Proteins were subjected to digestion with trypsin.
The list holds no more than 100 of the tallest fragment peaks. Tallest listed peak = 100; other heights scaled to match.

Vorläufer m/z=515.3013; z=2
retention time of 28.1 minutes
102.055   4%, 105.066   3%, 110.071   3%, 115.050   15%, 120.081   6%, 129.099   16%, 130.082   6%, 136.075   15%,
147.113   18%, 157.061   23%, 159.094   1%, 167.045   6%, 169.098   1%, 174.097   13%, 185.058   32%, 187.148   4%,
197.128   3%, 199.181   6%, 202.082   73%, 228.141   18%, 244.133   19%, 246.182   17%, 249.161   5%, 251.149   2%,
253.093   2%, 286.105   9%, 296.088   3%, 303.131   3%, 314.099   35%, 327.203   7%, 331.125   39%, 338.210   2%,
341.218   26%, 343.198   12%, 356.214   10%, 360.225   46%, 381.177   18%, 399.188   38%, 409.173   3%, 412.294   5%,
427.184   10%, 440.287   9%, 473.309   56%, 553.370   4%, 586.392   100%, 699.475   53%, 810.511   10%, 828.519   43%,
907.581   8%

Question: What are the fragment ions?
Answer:
y1 +K: 147.113
y2 +V: 246.182
y3 +N: 360.225
y4 +I: 473.309
y5 +L: 586.392
y6 +L: 699.475
y7 +E: 828.519
b2 +SN: 202.082
b3 +E: 331.125
y3-NH3: 343.198
y7-H2O: 810.511
b2-NH3: 185.058
b3-NH3: 314.099
b4-NH3: 427.184
a3: 303.131
int. INV: 327.203
int. LIN: 341.218
int. LINV: 440.287
imm E: 102.055

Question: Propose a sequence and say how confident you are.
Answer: SNELLINVK
Confidence: firm

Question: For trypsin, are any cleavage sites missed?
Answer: Zero.

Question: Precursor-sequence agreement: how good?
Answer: The m/z should be 515.3006 in theory, so the error is +1.4 ppm.